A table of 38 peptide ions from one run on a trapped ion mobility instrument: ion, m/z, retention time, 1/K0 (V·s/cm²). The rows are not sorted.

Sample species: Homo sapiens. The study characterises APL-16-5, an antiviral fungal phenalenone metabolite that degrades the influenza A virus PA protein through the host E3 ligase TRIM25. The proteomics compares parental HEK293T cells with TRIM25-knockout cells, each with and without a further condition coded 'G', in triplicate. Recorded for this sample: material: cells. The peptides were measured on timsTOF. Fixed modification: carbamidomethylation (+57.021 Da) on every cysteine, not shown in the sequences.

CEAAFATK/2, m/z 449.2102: 11.5 min, 1/K0 0.805
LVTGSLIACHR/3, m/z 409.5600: 26.2 min, 1/K0 0.780
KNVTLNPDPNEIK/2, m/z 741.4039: 22.9 min, 1/K0 1.027
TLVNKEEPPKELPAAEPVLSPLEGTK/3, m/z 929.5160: 49.7 min, 1/K0 1.044
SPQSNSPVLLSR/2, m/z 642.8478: 27.4 min, 1/K0 0.955
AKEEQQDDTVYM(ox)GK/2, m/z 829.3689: 7.8 min, 1/K0 1.053
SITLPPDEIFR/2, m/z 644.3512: 62.1 min, 1/K0 0.952
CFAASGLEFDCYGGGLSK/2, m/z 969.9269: 58.7 min, 1/K0 1.152
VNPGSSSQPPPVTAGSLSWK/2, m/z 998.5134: 45.4 min, 1/K0 1.184
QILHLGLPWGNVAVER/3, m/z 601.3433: 69.5 min, 1/K0 0.830
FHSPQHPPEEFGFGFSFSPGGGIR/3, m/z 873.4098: 62.9 min, 1/K0 0.969
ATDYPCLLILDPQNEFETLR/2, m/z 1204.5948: 84.4 min, 1/K0 1.301
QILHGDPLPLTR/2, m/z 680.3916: 40.3 min, 1/K0 1.005
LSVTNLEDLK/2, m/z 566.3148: 48.4 min, 1/K0 0.922
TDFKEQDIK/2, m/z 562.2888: 11.5 min, 1/K0 0.907
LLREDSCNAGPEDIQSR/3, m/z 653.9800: 19.5 min, 1/K0 0.862
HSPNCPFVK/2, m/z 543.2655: 11.1 min, 1/K0 0.887
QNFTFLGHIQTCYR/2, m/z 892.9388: 51.4 min, 1/K0 1.134
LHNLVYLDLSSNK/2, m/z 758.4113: 46.5 min, 1/K0 1.037
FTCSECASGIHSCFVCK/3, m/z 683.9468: 28.9 min, 1/K0 0.882
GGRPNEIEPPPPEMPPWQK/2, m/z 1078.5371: 45.2 min, 1/K0 1.201
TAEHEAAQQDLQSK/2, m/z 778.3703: 7.3 min, 1/K0 1.058
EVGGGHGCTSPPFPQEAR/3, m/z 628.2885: 22.2 min, 1/K0 0.867
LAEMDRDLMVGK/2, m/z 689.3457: 33.1 min, 1/K0 1.002
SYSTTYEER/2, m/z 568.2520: 10.7 min, 1/K0 0.903
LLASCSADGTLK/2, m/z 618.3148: 23.5 min, 1/K0 0.957
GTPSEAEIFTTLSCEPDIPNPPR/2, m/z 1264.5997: 70.4 min, 1/K0 1.309
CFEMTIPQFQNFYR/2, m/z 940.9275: 78.6 min, 1/K0 1.144
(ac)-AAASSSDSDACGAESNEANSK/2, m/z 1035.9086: 10.4 min, 1/K0 1.202
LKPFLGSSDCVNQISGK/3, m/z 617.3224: 38.2 min, 1/K0 0.847
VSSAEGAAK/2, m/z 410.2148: 3.4 min, 1/K0 0.756
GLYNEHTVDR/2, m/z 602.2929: 11.3 min, 1/K0 0.936
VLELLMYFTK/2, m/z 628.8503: 84.9 min, 1/K0 0.950
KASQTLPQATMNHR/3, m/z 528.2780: 9.4 min, 1/K0 0.826
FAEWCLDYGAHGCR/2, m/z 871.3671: 43.6 min, 1/K0 1.132
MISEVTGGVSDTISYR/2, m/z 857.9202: 44.8 min, 1/K0 1.088
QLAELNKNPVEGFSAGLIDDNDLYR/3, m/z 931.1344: 70.5 min, 1/K0 1.009
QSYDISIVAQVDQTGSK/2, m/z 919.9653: 51.5 min, 1/K0 1.128